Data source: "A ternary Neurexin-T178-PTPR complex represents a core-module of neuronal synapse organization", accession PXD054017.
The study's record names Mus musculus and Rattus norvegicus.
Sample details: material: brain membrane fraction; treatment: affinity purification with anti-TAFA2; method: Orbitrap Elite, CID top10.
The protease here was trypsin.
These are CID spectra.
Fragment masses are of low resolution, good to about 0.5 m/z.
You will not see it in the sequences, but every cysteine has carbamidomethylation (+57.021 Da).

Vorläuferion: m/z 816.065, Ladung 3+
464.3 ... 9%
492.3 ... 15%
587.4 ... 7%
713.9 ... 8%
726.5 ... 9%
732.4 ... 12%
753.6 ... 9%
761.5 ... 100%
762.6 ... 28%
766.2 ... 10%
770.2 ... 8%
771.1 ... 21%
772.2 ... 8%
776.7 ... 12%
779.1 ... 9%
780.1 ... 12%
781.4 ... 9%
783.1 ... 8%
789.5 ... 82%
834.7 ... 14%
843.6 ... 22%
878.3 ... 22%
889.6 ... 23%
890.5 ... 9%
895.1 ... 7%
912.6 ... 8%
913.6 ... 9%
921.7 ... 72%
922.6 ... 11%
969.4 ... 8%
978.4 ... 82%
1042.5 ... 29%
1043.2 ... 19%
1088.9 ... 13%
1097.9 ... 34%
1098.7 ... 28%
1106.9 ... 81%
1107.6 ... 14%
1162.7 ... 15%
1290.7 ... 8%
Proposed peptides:
1. SM[Oxidation]QELSTLHIQGSEQPSLTTSR, uncertain
2. SM[Oxidation]QELSTIHIQGSEQPSLTTSR, uncertain
Assigned peaks, assuming the first: {"y7": 761.5, "y18++": 978.4, "y20++": 1106.9, "y17++": 921.7, "y19++ or b19++": 1042.5, "y7 isotope": 762.6, "y8": 889.6, "y16++": 878.3, "b15++": 843.6, "y14++": 771.1, "b4": 492.3, "y11": 1162.7, "b15-H2O++": 834.7, "y4": 464.3, "y8 isotope": 890.5, "y17-H2O++": 912.6, "y12": 1290.7, "b5-H2O": 587.4}